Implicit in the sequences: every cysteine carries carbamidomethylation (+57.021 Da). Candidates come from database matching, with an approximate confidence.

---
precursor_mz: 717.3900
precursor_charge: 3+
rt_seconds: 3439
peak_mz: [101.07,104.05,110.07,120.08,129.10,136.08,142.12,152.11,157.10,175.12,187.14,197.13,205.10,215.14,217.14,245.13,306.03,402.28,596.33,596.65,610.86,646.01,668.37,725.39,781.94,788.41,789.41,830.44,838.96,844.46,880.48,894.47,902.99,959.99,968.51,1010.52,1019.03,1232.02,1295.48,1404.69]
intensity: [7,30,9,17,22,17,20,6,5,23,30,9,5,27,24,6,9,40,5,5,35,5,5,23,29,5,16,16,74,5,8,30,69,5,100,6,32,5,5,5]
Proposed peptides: {"ITMQNLNDRLASYLDKVR": "tentative, 45%", "LTMQNLNDRLASYLDKVR": "tentative, 45%"}
Measured neutral mass: 2149.148 Da
Peak identities under the best match:
imm Q	101.07
imm M	104.05
imm Y	136.08
y1	175.12
a2	187.14
b2-H2O	197.13
b2	215.14
y3	402.28
y10++	610.86
y11++	668.37
y12++	725.39
y13++	781.94
y14-NH3++	830.44
y14++	838.96
y7	880.48
y15-NH3++	894.47
y15++	902.99
y16-NH3++	959.99
y16++	968.51
y17-NH3++	1010.52
y17++	1019.03

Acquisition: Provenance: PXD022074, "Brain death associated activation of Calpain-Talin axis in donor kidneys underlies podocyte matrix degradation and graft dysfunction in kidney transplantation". Origin (species): Homo sapiens. Experimental condition: run type: fraction series; material: kidney cortex biopsy, pooled; fraction: gel slice 15. The peptides result from digestion with trypsin. MS/MS acquired on Q Exactive HF.